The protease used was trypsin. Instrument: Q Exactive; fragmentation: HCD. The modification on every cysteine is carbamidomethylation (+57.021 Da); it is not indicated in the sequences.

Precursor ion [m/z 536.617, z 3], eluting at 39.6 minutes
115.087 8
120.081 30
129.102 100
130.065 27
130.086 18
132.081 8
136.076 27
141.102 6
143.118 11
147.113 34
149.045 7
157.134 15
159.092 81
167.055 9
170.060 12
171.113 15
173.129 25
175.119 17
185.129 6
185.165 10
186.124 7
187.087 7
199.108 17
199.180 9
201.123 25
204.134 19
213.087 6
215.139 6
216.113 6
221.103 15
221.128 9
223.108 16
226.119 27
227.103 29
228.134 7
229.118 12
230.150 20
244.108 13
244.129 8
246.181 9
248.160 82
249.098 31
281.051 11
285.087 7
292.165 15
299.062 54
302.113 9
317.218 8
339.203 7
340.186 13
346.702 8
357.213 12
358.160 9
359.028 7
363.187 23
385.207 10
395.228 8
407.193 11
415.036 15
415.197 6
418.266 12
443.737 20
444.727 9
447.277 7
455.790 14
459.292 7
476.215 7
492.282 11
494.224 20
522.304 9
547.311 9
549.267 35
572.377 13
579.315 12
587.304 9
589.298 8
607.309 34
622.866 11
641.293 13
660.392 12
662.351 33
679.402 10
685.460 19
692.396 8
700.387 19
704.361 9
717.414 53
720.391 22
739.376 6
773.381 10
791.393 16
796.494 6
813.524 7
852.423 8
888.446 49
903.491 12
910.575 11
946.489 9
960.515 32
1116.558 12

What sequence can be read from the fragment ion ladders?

The precursor appears at m/z 536.617 with charge 3+; its neutral mass is 1606.829 Da.

y series from the C-terminal end, starting value H2O + H+ (19.018):
y1 147.113: +128.095 = K
y2 248.160: +101.047 = T
y3 363.187: +115.027 = D
y4 549.267: +186.080 = W
y5 662.351: +113.084 = L/I
y6 791.393: +129.042 = E
y7 888.446: +97.053 = P
y9 1116.558: +228.112 = possibly D + L/I, or E + V, or M + P
Mass difference, last y ion to MH+: 491.28 = residues left unassigned

The b ions, taken from the N-terminus, build up from a proton (1.007):
b2 201.123: +200.116 = possibly L/I + S, or T + V
b4 492.282: +291.159 = possibly K + Y
b5 607.309: +115.027 = D
b6 720.391: +113.082 = L/I
b8 946.489: +226.098 = possibly E + P

Result: <200.116><291.159>DLPELWDTK, incomplete where a mass is shown. L = Leu or Ile.

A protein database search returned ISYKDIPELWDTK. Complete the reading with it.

The gap of 200.116 is IS, calculated 200.116.
The gap of 291.159 is YK, calculated 291.158.
Whole peptide: calculated 1606.824 Da, measured 1606.829.

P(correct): 0.99
Matched peaks: y1 147.113, y2 248.160, y3 363.187, y4 549.267, y5 662.351, y6 791.393, y7 888.446, y7^2 444.727, y9 1116.558, y11^2 704.361, b2 201.123, b4 492.282, b5 607.309, b6 720.391, b8 946.489, y1-18 129.102, y1-17 130.086, y2-18 230.150, y6-18 773.381, b5-18 589.298, a2 173.129, a5 579.315, a6 692.396, int IPE 340.186, int KDI 357.213, int YKD 407.193, int LWD 415.197, int SYKD 494.224, int PELWD 641.293, immonium Y 136.076, immonium W 159.092